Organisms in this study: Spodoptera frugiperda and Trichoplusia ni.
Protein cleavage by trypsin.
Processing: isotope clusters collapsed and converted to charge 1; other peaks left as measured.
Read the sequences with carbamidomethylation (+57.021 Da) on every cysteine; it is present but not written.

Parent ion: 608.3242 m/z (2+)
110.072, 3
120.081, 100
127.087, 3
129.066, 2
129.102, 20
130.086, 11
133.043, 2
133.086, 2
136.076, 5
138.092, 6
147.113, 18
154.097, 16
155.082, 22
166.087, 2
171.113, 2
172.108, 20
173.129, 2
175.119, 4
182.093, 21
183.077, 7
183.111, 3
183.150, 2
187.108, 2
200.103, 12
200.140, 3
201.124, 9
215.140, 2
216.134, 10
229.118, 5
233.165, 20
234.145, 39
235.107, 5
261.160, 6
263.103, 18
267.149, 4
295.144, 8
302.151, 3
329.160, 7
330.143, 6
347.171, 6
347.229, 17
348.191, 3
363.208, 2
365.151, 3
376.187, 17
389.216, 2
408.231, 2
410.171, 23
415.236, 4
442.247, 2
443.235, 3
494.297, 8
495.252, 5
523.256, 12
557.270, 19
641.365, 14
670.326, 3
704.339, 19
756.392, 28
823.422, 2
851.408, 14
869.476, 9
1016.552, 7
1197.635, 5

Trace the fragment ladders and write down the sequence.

The precursor's neutral mass is 1214.634 Da, given m/z 608.3242 and charge 2+.

y ladder, read from the C-terminal end, beginning with water plus a proton (19.018):
y1 147.113: +128.095 = K
y2 234.145: +87.032 = S
y3 347.229: +113.084 = L/I
y4 494.297: +147.068 = F
y5 641.365: +147.068 = F
y6 756.392: +115.027 = D
y7 869.476: +113.084 = L/I
y8 1016.552: +147.076 = F
Subtracting the last y ion from MH+: 199.09 = possibly A + Q (order not shown)

With a proton (1.007) as the starting point, the b ladder from the N-terminus reads:
b2 200.103: +199.096 = possibly A + Q (order not shown)
b3 347.171: +147.068 = F

Combined: <gap 199.096>FLDFFLSK. These steps give only the mass of each gap. L stands for leucine or isoleucine, which have the same mass.

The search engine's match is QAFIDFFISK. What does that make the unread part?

QA weighs 199.096, for the gap of 199.096.
The peptide's calculated mass is 1214.634 Da.

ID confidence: high, 99%
Fragment annotation:
imm(F): 120.081
y2: 234.145
y6: 756.392
int(DFF): 410.171
b2-H2O: 182.093
y1-H2O: 129.102
a2: 172.108
int(FI-CO): 233.165
b5-H2O: 557.270
b6-H2O: 704.339
y1: 147.113
int(DF): 263.103
int(FID): 376.187
y3: 347.229
y5: 641.365
b7-H2O: 851.408
int(FIDF): 523.256
b2: 200.103
y1-NH3: 130.086
y2-H2O: 216.134
y7: 869.476
int(IS): 201.124
y4: 494.297
int(FF): 295.144
b3-H2O: 329.160
y8: 1016.552
b2-NH3: 183.077
b3-NH3: 330.143
b3: 347.171
int(FI): 261.160
int(DF-CO): 235.107
int(ID): 229.118
int(FF-CO): 267.149
int(IS-H2O): 183.111
int(FIS): 348.191
b4-H2O: 442.247
int(FFI): 408.231
int(IS-CO): 173.129